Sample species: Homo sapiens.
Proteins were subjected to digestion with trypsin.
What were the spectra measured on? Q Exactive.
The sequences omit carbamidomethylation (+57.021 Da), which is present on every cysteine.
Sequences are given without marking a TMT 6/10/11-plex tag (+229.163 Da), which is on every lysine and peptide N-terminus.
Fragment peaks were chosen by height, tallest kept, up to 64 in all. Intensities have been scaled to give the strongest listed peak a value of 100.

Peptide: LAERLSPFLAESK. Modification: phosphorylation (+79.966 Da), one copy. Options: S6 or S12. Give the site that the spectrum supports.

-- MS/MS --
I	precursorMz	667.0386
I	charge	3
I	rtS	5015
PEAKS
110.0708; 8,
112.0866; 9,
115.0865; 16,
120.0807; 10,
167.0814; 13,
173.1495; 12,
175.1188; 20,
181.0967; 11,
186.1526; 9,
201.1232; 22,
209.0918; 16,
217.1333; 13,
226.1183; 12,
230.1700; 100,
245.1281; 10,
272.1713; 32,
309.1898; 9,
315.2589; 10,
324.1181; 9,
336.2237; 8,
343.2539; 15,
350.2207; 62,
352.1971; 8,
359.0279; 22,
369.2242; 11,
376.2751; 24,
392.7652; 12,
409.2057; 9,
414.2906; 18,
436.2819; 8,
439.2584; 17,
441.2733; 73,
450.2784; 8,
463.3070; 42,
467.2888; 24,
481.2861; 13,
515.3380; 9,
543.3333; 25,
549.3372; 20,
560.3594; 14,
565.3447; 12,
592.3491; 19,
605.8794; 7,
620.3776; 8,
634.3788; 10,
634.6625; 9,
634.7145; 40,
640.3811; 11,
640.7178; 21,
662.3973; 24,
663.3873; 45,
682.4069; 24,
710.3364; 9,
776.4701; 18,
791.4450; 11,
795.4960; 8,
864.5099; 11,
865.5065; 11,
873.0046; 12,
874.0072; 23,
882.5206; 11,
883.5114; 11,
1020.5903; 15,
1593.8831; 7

Site assignment: S6 (LAERLS[Phospho]PFLAESK). Supporting ion data: y2 at 463.3070, y3 at 592.3491 and y4 at 663.3873. Fit: S6, not S12.

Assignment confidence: almost certain
Assignments: 230.1700 intact tag; 441.2733 b6-H3PO4 2+; 350.2207 b4 2+; 663.3873 y4; 463.3070 y2; 543.3333 b3; 376.2751 y1; 682.4069 b4-NH3; 592.3491 y3; 414.2906 b2; 776.4701 y5; 343.2539 b1; 1020.5903 y7; 120.0807 imm(F); 315.2589 a1; 634.3788 precursor-H3PO4 3+; 112.0866 imm(R-NH3); 515.3380 a3; 795.4960 b5-NH3